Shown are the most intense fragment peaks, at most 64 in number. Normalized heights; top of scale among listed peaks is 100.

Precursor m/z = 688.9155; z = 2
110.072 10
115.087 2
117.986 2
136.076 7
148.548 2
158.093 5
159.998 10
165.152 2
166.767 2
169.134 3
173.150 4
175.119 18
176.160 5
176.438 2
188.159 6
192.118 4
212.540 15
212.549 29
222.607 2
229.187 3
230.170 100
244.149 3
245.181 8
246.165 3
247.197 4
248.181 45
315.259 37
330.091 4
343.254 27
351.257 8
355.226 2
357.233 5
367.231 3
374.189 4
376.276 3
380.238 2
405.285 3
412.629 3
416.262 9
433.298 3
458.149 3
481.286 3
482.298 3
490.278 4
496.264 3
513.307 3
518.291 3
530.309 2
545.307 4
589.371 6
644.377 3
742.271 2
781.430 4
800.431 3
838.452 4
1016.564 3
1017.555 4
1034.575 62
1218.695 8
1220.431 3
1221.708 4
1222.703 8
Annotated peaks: imm. H = 110.07; y1-NH3 = 158.09; y1 = 175.12; whole tag = 230.17; a1 = 315.26; b1 = 343.25; b5(2+) = 367.23; y4 = 416.26; b7(2+) = 481.29; PVGHV internal = 490.28; y5 = 545.31; y6 = 644.38; y7 = 781.43; y8 = 838.45; y10-H2O = 1016.56; y10-NH3 = 1017.56; y10 = 1034.58
First choice: [+229.1629]-IPVGHVEAGLR, 99%
Mods: a TMT 6/10/11-plex tag on the N-terminus | Formula: C59[13C]4H106N17[15N]O16 | Theoretical neutral mass: 1375.8139 Da | Precursor error: +1.9 ppm | Intensity explained: 54% | Bonds covered: 7 of 10 | Protein: UDP-N-acetylglucosamine 2-epimerase (non-hydrolyzing) (Synpcc7942_0552, Q31QT5) | Observed mass: 1375.816 Da | Residues whose order the peaks leave open: P2-V3, A8-L10

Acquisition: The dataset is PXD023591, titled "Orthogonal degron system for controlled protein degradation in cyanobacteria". Species sampled: Synechococcus elongatus PCC 7942 = FACHB-805. Sample conditions: strain: PCC 7942; method: TMT labelling, nanoLC-MS/MS Q Exactive HF-X, HCD DDA; mixed conditions: uninduced, 2 h induced, 4 h induced degron system (3 replicates each). The peptides result from digestion with trypsin.